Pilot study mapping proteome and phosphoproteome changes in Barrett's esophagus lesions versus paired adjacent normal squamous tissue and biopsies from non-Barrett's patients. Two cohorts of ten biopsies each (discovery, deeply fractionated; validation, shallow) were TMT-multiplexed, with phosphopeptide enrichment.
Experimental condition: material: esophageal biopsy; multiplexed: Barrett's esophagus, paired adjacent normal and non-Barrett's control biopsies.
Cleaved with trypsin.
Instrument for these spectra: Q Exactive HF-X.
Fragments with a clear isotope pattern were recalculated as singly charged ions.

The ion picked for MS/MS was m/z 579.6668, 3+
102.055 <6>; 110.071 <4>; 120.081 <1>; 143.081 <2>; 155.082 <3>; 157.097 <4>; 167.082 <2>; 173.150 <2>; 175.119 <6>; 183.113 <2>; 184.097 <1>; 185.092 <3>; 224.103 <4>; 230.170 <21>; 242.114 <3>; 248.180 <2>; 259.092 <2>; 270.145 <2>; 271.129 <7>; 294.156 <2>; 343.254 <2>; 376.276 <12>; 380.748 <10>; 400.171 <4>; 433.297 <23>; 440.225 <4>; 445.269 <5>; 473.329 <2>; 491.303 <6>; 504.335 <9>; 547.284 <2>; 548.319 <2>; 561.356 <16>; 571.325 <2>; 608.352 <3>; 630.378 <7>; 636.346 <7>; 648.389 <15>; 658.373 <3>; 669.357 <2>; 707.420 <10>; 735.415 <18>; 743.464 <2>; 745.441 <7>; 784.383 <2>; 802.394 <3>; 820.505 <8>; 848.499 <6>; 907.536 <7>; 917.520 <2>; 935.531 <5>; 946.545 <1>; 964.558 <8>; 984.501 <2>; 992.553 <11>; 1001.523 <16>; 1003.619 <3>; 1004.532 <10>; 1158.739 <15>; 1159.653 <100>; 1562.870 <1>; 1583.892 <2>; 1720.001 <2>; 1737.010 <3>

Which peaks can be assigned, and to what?
376.28 = y1 +K(tmt) | 433.30 = y2 +G | 504.34 = y3 +A | 561.36 = y4 +G | 648.39 = y5 +S | 745.44 = y6 +P | 440.23 = b4 | 636.35 = b6 +PV | 735.42 = b7 +V | 848.50 = b8 +L | 935.53 = b9 +S | 992.55 = b10 +G | 630.38 = y5-H2O | 917.52 = b9-H2O | 102.06 = a1 | 608.35 = a6 | 707.42 = a7 | 820.51 = a8 | 907.54 = a9 | 964.56 = a10 | 224.10 = int. SGP-H2O | 242.11 = int. SGP | 230.17 = cleaved tag

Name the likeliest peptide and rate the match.
(ac)-SGPRPVVLSGPSGAGK(tmt) (99%)

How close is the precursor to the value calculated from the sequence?
The calculated m/z equals 579.6667; accordingly, the error equals +0.1 ppm.